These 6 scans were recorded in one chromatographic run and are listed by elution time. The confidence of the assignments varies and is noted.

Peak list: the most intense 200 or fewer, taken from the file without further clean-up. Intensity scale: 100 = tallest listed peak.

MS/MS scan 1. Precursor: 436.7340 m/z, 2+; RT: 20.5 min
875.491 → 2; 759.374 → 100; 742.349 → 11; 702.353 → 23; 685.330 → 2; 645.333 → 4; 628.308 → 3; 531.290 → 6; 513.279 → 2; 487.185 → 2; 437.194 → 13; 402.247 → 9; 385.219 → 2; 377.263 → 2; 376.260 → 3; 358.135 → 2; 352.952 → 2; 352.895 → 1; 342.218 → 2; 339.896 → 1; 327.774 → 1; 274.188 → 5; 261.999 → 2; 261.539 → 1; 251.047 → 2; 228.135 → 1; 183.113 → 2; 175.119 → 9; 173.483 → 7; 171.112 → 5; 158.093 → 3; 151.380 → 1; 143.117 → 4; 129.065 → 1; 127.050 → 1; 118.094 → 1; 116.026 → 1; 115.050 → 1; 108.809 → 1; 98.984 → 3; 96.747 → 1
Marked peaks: 175.119 [y1+ +R], 274.188 [y2+ +V], 402.247 [y3+ +Q], 645.333 [y5+ +EN], 759.374 [y6+ +N], 228.135 [b2+ +LN], 158.093 [y1-NH3+], 385.219 [y3-NH3+], 628.308 [y5-NH3+], 742.349 [y6-NH3+], 358.135 [internal-NEN]
Putative peptide: LNENQVR
Confidence: high, 90%
Formula: C35H61N13O13 | Monoisotopic mass: 871.4512 Da | Mass error: +2.6 ppm | Neutral mass: 871.453 Da

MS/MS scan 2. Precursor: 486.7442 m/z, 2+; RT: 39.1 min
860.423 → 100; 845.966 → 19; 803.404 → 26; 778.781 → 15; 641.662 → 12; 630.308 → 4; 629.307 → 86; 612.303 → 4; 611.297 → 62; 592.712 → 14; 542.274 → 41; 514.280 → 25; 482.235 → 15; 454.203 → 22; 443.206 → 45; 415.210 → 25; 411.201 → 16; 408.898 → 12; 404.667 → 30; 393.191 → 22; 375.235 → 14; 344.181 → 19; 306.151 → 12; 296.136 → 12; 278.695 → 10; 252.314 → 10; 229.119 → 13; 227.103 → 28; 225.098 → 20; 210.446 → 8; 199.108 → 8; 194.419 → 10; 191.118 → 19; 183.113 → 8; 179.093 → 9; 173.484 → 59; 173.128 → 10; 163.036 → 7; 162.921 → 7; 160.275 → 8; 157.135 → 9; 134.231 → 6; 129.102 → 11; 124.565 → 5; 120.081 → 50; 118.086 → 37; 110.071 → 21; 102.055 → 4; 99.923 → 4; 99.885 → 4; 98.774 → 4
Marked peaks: -
Putative peptide: no reliable match
Neutral mass: 971.474 Da

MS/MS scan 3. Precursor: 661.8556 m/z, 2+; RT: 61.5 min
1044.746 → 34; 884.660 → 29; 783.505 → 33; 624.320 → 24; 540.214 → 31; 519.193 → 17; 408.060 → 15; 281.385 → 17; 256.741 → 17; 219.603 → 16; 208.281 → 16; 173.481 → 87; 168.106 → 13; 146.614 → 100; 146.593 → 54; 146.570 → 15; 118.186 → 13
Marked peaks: -
Putative peptide: unidentified
Neutral mass: 1321.697 Da

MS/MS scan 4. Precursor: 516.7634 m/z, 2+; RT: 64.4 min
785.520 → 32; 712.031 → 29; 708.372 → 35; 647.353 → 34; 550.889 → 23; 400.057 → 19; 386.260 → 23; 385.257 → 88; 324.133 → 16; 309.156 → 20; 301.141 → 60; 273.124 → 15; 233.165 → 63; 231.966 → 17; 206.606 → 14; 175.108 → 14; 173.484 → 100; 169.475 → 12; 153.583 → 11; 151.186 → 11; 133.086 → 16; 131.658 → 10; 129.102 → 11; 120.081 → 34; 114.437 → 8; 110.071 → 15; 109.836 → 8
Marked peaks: -
Putative peptide: not identified
Neutral mass: 1031.512 Da

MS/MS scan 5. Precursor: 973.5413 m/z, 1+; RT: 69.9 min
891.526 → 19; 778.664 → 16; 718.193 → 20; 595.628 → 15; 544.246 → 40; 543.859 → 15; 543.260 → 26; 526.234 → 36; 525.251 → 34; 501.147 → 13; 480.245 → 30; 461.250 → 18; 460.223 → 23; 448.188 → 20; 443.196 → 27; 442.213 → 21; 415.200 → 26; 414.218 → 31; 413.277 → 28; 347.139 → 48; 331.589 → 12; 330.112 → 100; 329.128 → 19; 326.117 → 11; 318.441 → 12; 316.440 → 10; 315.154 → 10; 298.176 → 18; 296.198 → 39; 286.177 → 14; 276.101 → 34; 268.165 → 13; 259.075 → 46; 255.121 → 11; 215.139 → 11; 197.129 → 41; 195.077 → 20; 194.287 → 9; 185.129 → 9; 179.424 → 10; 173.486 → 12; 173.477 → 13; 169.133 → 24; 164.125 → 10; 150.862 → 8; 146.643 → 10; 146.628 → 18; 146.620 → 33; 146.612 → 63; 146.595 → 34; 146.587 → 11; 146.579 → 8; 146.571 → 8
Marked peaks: 413.277 [y4+], 276.101 [b2+ +QM[Oxidation]], 347.139 [b3+ +A], 460.223 [b4+ +L], 442.213 [b4-H2O+], 443.196 [b4-NH3+], 543.260 [b5-H2O+], 544.246 [b5-NH3+], 268.165 [internal-ALT-H2O], 286.177 [internal-ALT], 296.198 [internal-PVV], 298.176 [internal-TPV]
Putative peptide: QM[Oxidation]ALTPVVV
Confidence: very high, 99%
Formula: C43H76N10O13S | Monoisotopic mass: 972.5314 Da | Mass error: +2.7 ppm | Neutral mass: 972.534 Da

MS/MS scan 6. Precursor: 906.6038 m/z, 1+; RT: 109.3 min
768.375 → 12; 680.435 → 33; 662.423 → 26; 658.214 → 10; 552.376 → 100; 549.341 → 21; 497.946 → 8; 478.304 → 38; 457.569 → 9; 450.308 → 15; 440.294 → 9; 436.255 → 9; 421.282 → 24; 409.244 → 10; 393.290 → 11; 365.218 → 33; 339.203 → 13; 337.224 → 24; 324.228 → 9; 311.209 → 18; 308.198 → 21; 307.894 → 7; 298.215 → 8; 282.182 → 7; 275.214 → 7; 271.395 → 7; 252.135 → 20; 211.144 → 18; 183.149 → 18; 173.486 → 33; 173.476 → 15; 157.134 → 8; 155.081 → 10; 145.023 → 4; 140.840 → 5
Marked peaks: 680.435 [y7+], 324.228 [b3+ +LIP], 478.304 [b5+ +GP], 549.341 [b6+ +A], 662.423 [b7+ +L], 450.308 [a5+], 252.135 [internal-PGP], 282.182 [internal-PAL], 298.215 [internal-ALL], 339.203 [internal-GPAL], 365.218 [internal-IPGP], 436.255 [internal-PGPAL]
Putative peptide: LIPGPALLL
Confidence: moderate, 80%
Neutral mass: 905.597 Da

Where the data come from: Source organism: Homo sapiens. The sample: run type: fraction series; strain: SK-N-MC expressing HLA-A*02:01; material: cells; health: Ewing sarcoma; treatment: untreated; extract: HLA class I peptides (bb7.2 immunoprecipitation); fraction: 3. The workflow contained no protease digestion step. Source instrument: Orbitrap Fusion.